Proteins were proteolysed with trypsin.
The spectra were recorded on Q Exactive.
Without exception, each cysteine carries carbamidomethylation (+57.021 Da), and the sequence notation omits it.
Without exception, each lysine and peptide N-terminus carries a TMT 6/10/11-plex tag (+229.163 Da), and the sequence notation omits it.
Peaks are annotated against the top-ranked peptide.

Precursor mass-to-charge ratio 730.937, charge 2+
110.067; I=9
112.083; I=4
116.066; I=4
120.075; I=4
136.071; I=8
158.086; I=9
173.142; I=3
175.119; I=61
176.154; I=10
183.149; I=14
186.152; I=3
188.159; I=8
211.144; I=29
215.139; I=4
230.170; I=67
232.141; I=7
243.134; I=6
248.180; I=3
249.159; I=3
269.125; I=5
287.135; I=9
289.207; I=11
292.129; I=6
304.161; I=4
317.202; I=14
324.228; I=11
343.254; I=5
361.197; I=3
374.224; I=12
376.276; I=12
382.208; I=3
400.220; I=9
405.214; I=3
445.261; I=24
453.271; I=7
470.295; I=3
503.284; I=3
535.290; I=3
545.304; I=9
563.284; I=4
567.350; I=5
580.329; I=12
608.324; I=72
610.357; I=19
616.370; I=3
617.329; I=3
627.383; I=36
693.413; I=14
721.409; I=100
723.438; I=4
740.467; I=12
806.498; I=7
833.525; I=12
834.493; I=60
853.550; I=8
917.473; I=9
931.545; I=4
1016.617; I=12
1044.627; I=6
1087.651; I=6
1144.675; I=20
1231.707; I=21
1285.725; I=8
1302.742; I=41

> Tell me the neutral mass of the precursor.
1459.859 Da [(m/z − 1.00728) × 2].

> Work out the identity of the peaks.
175.12 → y1
304.16 → y2
627.38 → y5
740.47 → y6
853.55 → y7
1016.62 → y8
1087.65 → y9
1144.68 → y10
317.20 → b1
374.22 → b2
445.26 → b3
608.32 → b4
721.41 → b5
834.49 → b6
931.55 → b7
1044.63 → b8
287.14 → y2-NH3
400.22 → y3-NH3
610.36 → y5-NH3
723.44 → y6-NH3
289.21 → a1
580.33 → a4
693.41 → a5
806.50 → a6
183.15 → int. IP-CO
211.14 → int. IP
215.14 → int. LE-CO
243.13 → int. LE
292.13 → int. GAY
324.23 → int. LIP
405.21 → int. GAYL
453.27 → int. PLLE
230.17 → whole tag

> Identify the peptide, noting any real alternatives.
SGAYLIPLLER (high)

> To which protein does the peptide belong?
Probable ATP-dependent RNA helicase DDX6 (DDX6, P26196), residues 147 to 157.

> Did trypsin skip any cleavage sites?
It has none.

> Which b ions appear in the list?
b1, b2, b3, b4, b5, b6, b7 and b8.

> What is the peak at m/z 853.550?
m/z 853.550 is assigned as y7, that is, the last 7 residues (LIPLLER), charge 1+.